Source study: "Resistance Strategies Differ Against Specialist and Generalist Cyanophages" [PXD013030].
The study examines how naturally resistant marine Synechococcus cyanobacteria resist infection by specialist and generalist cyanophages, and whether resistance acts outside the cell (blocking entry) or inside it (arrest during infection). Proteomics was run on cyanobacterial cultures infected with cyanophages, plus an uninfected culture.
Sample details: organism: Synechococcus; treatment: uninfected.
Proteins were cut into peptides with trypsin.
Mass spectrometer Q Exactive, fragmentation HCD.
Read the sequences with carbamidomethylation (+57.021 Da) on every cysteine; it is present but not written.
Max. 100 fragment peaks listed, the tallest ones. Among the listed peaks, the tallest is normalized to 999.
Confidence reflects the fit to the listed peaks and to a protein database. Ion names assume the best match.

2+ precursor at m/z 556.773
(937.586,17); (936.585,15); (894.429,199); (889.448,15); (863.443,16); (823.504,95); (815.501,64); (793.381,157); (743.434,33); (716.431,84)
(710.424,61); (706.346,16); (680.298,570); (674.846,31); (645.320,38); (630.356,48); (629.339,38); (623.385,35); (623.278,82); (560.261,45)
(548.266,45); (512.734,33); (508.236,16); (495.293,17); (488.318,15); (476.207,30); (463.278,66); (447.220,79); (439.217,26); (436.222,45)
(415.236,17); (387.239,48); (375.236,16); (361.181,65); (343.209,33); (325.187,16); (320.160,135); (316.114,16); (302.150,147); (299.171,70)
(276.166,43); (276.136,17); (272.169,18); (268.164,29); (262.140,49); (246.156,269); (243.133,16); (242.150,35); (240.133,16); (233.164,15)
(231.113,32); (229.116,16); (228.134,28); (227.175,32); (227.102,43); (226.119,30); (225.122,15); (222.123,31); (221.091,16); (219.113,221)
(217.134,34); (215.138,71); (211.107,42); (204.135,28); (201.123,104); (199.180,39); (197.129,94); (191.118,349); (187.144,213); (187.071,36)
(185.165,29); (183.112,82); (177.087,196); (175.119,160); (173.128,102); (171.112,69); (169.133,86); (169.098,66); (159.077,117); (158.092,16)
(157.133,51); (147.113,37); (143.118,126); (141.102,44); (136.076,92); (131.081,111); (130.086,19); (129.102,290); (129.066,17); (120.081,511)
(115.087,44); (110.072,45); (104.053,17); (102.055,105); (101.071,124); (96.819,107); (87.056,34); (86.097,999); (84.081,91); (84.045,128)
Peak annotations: 86.097 imm. L/I, 120.081 imm. F, 143.118 int IG-CO, 158.092 y_1-NH3, 159.077 int DA-CO, 171.112 int IG, 175.119 y_1, 187.071 int DA, 187.144 int TI-CO, 191.118 a_2, 197.129 int TI-H2O, 215.138 int TI, 219.113 b_2, 246.156 y_2, 302.150 b_3-H2O, 320.160 b_3, 361.181 y_3, 415.236 b_4-H2O, 476.207 y_4, 512.734 y_9-NH3^2, 623.278 y_5, 680.298 y_6, 793.381 y_7, 894.429 y_8
Suggested sequence: AFTIGFDDAR [very high, 99%]
Elemental formula: C50H73N13O16 | Explained intensity: 55% | Cleavages seen: 8 of 9 | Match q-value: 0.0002 | Residues the ladder does not order: A1-F2